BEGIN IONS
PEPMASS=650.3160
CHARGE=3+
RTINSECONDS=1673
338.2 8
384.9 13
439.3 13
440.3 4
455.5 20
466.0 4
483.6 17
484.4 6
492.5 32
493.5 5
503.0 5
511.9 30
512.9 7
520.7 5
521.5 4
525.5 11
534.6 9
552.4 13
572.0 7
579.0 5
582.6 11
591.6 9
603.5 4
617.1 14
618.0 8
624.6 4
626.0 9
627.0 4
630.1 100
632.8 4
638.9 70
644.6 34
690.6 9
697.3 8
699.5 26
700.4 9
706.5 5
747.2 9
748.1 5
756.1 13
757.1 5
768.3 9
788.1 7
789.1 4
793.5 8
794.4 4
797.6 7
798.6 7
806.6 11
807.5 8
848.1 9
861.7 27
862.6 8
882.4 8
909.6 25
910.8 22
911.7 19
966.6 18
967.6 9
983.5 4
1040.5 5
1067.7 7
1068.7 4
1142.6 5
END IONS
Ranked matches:
#1 HVDAC(+57.02)NANTGPIFLTYR, very high, 99%
Mods: carbamidomethylation on C5
Formula: C85H129N25O26S
Bonds covered: 9 of 16
Residues whose order the peaks leave open: H1-N6, P11-I12, Y16-R17
Interpreted peaks:
y2: 338.2
y3: 439.3
y4: 552.4
y7: 909.6
y7++: 455.5
y8: 966.6
y9: 1067.7
y9++: 534.6
y10++: 591.6
b6: 697.3
b7: 768.3
b7++: 384.9
b8: 882.4
b9: 983.5
b9++: 492.5
b10: 1040.5
b10++: 520.7
b12++: 626.0
b14++: 756.1
b15++: 806.6
y9-H2O++: 525.5
y15-H2O++: 848.1
b10-H2O++: 511.9
b13-H2O++: 690.6
y5 or b13++: 699.5
prec-H2O+++: 644.6
y3 isotope: 440.3
y8 isotope: 967.6
y9 isotope: 1068.7

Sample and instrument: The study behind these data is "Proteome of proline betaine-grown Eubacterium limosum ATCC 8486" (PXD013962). The origin of the sample is Eubacterium limosum. Proteolysis: trypsin. For these measurements the instrument was Orbitrap Fusion. Fragments were measured at unit resolution, so match them within 0.5 m/z.